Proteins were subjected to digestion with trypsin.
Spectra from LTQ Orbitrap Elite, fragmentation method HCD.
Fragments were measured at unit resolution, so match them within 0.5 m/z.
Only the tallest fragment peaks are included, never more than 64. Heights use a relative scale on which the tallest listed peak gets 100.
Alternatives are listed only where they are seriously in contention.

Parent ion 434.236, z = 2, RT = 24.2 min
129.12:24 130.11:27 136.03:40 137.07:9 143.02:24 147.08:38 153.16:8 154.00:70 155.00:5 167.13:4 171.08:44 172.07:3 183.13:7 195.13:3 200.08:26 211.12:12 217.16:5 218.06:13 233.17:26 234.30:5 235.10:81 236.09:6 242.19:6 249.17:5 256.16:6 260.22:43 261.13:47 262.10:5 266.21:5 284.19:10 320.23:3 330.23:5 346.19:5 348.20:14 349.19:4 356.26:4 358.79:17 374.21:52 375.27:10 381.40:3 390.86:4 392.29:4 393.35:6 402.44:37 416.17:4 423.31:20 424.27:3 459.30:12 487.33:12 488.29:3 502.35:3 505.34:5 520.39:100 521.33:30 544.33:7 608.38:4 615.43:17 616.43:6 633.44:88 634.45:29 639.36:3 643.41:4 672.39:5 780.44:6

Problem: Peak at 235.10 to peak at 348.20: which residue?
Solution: Gap of 113.10 observed, consistent with residue mass 113.08 for leucine or isoleucine (L/I).

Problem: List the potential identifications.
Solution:
1. SM(+15.99)LPYLK	0.99

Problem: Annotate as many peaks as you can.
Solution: y4 520.39, y5 633.44, b2 235.10, y4++ 261.13, y2 260.22, imm. Y 136.03, y1 147.08, y4 M+1 521.33, y5 M+1 634.45, y1-NH3 130.11, y1-H2O 129.12, y3 423.31, y5-H2O 615.43, b3 348.20, b2-NH3 218.06, y2-H2O 242.19, y6 780.44, b3-H2O 330.23, b2-H2O 217.16, b5 608.38, y3 M+1 424.27, y4-H2O 502.35, a3 320.23

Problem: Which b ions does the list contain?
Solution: b2, b3 and b5.

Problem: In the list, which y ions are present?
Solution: y1, y2, y3, y4, y5 and y6.

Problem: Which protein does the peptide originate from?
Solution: Transcriptional regulator, XRE family (Ccel_2793, B8I7M0, Ruminiclostridium cellulolyticum), residues 99 to 105.